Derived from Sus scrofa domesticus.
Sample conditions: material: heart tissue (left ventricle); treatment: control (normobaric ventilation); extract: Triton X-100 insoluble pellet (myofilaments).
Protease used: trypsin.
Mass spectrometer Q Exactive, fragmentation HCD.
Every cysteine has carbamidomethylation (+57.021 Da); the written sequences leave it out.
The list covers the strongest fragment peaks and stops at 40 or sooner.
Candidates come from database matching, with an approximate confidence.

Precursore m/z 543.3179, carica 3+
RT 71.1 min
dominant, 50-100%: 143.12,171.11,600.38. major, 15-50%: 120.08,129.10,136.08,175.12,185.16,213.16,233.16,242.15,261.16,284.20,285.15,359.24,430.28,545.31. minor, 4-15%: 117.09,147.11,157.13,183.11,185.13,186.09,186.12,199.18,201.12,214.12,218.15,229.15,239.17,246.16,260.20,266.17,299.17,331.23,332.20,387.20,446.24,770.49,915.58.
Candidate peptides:
#1 VALVTASTDGIGLAIAR, high
Chemical formula: C71H126N20O23
Share of listed intensity explained: 58%
Bonds covered: 8 of 16
Observed mass: 1626.932 Da
Order taken from the database: V1-A2, V4-D9, G10-I11, G12-L13
Annotated peaks: 600.38 -> y6, 143.12 -> a2, 171.11 -> b2, 430.28 -> y4, 175.12 -> y1, 284.20 -> b3, 185.16 -> internal-LV-CO, 213.16 -> internal-LV, 359.24 -> y3, 242.15 -> internal-GLA, 185.13 -> internal-AL, 770.49 -> y8, 201.12 -> internal-VT, 157.13 -> internal-AL-CO, 246.16 -> y2, 183.11 -> internal-VT-H2O